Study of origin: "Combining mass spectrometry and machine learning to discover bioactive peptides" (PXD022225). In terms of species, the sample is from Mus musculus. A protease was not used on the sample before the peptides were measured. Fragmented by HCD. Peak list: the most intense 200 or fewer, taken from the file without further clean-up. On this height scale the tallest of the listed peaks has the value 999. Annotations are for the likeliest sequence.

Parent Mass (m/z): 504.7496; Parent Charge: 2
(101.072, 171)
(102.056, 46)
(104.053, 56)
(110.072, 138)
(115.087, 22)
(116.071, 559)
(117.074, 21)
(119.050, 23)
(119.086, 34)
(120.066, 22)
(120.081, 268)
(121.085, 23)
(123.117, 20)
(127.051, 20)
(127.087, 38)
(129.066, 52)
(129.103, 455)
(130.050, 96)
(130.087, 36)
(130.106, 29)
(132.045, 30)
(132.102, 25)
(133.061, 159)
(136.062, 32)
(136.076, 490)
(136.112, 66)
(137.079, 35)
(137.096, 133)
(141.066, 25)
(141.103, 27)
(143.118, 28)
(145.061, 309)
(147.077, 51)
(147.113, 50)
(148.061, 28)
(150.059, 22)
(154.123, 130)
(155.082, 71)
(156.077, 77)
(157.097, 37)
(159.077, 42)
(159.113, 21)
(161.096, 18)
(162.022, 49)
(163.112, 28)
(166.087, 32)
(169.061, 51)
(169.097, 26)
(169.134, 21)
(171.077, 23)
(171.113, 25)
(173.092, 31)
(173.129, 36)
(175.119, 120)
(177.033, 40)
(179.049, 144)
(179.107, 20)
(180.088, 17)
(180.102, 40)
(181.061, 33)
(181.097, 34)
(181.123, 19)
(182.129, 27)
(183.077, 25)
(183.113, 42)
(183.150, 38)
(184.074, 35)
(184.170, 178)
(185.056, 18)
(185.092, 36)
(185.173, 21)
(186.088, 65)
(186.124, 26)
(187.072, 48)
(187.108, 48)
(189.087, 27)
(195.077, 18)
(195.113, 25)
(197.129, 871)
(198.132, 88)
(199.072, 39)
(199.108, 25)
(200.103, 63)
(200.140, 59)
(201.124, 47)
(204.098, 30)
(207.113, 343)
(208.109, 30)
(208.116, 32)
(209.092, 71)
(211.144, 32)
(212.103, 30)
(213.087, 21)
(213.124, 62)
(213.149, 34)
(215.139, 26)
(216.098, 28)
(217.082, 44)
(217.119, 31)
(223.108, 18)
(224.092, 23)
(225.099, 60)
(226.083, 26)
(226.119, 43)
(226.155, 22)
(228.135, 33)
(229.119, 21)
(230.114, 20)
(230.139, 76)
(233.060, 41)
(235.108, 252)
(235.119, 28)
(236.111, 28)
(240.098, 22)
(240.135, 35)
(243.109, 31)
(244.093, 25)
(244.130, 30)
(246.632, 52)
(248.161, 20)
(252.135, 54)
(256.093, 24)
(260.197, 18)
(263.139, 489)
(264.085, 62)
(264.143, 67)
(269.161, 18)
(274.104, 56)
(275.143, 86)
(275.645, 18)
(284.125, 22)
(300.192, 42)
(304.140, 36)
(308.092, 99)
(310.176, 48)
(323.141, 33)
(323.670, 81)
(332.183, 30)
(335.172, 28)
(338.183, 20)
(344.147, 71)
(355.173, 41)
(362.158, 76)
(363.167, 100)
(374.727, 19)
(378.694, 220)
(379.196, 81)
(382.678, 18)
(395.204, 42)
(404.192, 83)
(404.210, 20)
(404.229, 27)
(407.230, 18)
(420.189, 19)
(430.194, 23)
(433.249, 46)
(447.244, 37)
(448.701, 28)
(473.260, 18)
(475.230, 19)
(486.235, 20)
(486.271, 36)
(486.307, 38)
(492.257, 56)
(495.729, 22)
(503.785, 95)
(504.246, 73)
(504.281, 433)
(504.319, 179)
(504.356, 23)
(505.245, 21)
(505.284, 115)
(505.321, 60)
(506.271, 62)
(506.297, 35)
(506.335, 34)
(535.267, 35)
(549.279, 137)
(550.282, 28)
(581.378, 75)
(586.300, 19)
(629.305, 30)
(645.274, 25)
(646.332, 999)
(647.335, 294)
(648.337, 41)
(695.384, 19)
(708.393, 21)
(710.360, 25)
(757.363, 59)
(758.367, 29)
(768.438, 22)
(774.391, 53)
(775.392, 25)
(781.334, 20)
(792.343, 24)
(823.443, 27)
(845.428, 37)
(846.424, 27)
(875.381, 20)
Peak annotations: 175.119 is y1; 338.183 is y2; 395.204 is y3; 492.257 is y4; 246.632 is y4(2+); 549.279 is y5; 275.143 is y5(2+); 646.332 is y6; 323.670 is y6(2+); 774.391 is y7; 845.428 is y8; 235.108 is b2; 363.167 is b3; 475.230 is y4-NH3; 629.305 is y6-NH3; 757.363 is y7-NH3; 207.113 is a2; 335.172 is a3; 212.103 is int GPG; 252.135 is int PGP; 101.072 is imm Q; 136.076 is imm Y; 137.079 is imm Y M+1; 208.116 is a2 M+1; 236.111 is b2 M+1; 275.645 is y5(2+) M+1; 550.282 is y5 M+1; 647.335 is y6 M+1; 648.337 is y6 M+2; 758.367 is y7-NH3 M+1; 775.392 is y7 M+1; 846.424 is y8 M+1
ID: YAQPGPGYR
Match confidence: confident
Elemental formula: C46H65N13O13 | Intensity explained: 27% | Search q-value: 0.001 | Protein match: TFG protein (Tfg, Q9Z1A1) | Protein positions: 389-397 | Precursor neutral mass: 1007.485 Da